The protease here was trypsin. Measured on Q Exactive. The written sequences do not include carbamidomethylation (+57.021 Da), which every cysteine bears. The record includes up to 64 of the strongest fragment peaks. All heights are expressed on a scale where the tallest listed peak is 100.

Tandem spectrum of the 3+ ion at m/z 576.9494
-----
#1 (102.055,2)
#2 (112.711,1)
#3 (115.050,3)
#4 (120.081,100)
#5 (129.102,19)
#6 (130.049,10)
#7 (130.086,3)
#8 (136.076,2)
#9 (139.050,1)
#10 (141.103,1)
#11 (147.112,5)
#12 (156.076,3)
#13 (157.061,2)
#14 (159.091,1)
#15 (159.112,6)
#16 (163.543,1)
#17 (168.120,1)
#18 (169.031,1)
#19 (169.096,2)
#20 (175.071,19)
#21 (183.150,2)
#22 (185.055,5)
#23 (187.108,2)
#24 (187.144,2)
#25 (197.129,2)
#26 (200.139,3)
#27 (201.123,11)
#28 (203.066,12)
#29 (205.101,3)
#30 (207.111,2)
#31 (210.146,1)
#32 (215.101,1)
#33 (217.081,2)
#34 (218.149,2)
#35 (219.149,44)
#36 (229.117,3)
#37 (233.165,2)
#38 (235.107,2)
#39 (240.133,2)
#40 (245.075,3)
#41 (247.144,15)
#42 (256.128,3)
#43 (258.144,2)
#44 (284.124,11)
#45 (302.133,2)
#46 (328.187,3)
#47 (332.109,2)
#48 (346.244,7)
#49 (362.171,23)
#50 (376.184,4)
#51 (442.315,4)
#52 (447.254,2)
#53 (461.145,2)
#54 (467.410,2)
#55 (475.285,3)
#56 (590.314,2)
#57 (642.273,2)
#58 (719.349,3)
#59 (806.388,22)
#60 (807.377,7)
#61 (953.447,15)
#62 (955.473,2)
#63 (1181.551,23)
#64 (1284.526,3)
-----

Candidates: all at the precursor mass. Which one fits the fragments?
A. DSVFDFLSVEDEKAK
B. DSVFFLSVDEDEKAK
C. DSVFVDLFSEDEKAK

The answer is C.

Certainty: secure, 99%
Marked peaks: y1 at 147.112, y2 at 218.149, y3 at 346.244, y4 at 475.285, y5 at 590.314, y6 at 719.349, y7 at 806.388, y8 at 953.447, y10 at 1181.551, b2 at 203.066, b3 at 302.133, y1-H2O at 129.102, y1-NH3 at 130.086, y2-H2O at 200.139, y2-NH3 at 201.123, b2-H2O at 185.055, b3-H2O at 284.124, a2 at 175.071, internal-SV-CO at 159.112, internal-SV-H2O at 169.096, internal-SV at 187.108, internal-FS-CO at 207.111, internal-VD at 215.101, internal-SE at 217.081, internal-VF-CO at 219.149, internal-DL at 229.117, internal-FS at 235.107, internal-EK-H2O at 240.133, internal-ED at 245.075, internal-VF at 247.144, internal-EK at 258.144, internal-VDL at 328.187, internal-SED at 332.109, internal-FVD at 362.171, internal-DLF at 376.184, internal-SEDE at 461.145, E immonium at 102.055, F immonium at 120.081